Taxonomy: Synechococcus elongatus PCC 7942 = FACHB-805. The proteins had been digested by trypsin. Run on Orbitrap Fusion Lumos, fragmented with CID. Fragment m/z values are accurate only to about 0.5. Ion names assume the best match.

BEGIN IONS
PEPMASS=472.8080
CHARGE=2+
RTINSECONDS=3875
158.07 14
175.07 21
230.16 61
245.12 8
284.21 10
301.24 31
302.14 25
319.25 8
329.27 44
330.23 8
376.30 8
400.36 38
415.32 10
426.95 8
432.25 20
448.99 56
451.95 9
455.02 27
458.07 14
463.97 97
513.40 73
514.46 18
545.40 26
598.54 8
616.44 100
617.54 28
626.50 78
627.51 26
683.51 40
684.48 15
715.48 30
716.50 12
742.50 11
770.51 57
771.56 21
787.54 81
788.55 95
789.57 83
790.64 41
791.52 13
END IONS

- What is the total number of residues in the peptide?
  Residues: 7.

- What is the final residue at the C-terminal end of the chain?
  Arginine, written R.

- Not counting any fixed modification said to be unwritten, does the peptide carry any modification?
  Yes, report a TMT 6/10/11-plex tag on the N-terminus.

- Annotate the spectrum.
  175.07	y1 +R
319.25	y3 +GS
432.25	y4 +L
545.40	y5 +I
616.44	y6 +A
329.27	b1 +(+229.16)-V
400.36	b2 +A
513.40	b3 +I
626.50	b4 +L
683.51	b5 +G
770.51	b6 +S
158.07	y1-NH3
245.12	y2-NH3
415.32	y4-NH3
301.24	a1
742.50	a6
463.97	precursor-H2O^2
514.46	b3+i
617.54	y6+i
627.51	b4+i
684.48	b5+i
771.56	b6+i

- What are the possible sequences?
  - (+229.16)-VAILGSR (secure, 99%)

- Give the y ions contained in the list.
  y1, y3, y4, y5 and y6.